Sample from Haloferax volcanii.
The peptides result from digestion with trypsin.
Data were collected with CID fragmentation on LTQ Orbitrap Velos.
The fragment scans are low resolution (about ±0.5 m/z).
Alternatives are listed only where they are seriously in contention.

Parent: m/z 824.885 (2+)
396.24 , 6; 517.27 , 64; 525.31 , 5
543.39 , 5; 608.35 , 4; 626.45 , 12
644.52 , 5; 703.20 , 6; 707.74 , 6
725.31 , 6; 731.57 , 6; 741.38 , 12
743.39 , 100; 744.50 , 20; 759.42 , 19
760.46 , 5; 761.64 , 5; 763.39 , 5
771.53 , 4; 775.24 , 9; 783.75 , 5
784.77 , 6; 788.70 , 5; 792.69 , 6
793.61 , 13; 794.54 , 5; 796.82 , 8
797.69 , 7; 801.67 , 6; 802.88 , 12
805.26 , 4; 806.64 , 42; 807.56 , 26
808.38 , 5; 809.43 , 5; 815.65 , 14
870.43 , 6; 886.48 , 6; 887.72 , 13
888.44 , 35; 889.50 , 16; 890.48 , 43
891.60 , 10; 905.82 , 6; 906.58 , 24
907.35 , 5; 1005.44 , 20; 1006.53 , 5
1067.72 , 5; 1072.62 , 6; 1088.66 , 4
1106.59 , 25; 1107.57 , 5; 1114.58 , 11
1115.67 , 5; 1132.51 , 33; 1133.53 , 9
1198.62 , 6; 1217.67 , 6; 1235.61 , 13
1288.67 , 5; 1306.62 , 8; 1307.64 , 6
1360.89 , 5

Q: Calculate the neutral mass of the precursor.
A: 1647.755 Da, from (m/z − 1.00728) × 2.

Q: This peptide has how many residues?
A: Length: 15 residues.

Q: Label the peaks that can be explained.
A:
- 517.27: y(4)
- 743.39: y(6)
- 890.48: y(7)
- 1005.44: y(8)
- 1106.59: y(9)
- 1235.61: y(10)
- 1306.62: y(11)
- 543.39: b(6)
- 644.52: b(7)
- 759.42: b(8)
- 906.58: b(9)
- 1132.51: b(11)
- 725.31: y(6)-H2O
- 1217.67: y(10)-H2O
- 1288.67: y(11)-H2O
- 396.24: b(5)-H2O
- 525.31: b(6)-H2O
- 626.45: b(7)-H2O
- 741.38: b(8)-H2O
- 888.44: b(9)-H2O
- 1114.58: b(11)-H2O
- 744.50: y(6) iso1
- 760.46: b(8) iso1
- 889.50: b(9)-H2O iso1
- 891.60: y(7) iso1
- 1006.53: y(8) iso1
- 1107.57: y(9) iso1
- 1115.67: b(11)-H2O iso1
- 1133.53: b(11) iso1
- 1307.64: y(11) iso1

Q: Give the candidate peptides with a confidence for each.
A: AATVAETDFPEPMNR (prob. 0.99)

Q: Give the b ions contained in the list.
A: b6, b7, b8, b9 and b11.

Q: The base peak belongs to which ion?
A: m/z 743.39 is identified as y(6), representing the last 6 residues (PEPMNR), charge 1+.

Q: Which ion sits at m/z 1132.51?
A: The peak at m/z 1132.51 is b(11): the first 11 residues (AATVAETDFPE), charge 1+.